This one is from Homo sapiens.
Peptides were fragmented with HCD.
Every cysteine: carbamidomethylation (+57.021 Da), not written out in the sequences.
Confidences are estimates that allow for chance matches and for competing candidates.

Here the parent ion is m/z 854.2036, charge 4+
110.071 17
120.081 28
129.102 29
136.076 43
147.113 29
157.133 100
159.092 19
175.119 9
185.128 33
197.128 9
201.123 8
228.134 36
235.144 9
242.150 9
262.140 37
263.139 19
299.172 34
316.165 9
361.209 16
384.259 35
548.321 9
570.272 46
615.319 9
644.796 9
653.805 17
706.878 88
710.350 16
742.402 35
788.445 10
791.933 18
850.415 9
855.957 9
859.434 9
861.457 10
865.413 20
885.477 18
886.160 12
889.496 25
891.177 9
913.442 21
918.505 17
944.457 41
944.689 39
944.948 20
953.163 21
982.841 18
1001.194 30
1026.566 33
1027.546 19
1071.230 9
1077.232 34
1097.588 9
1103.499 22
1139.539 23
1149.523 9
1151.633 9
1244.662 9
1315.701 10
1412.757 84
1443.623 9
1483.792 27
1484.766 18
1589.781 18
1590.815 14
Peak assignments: 147.113 y1, 262.140 y2, 361.209 y3, 788.445 y7, 889.496 y8, 1026.566 y9, 1097.588 y10, 1244.662 y11, 1315.701 y12, 1412.757 y13, 706.878 y13(2+), 1483.792 y14, 742.402 y14(2+), 791.933 y15(2+), 861.457 y24(3+), 953.163 y27(3+), 1001.194 y29(3+), 185.128 b2, 242.150 b3, 299.172 b4, 859.434 b18(2+), 129.102 y1-H2O, 918.505 y18-H2O(2+), 850.415 b18-H2O(2+), 157.133 a2, 201.123 internal-LS, 228.134 internal-QV, 316.165 internal-PAF, 110.071 H immonium, 120.081 F immonium
Proposed sequence: ALGGLGSGFASNREELSALVAPAFAHTSQVLVDK as its M+1 isotope, 90%
Share of listed intensity explained: 56%
Cleavages seen: 19 of 33
Protein's organism: Homo sapiens
Residues whose order the peaks leave open: A1-L2, G6-S7, G8-A10, S11-A18, S28-L31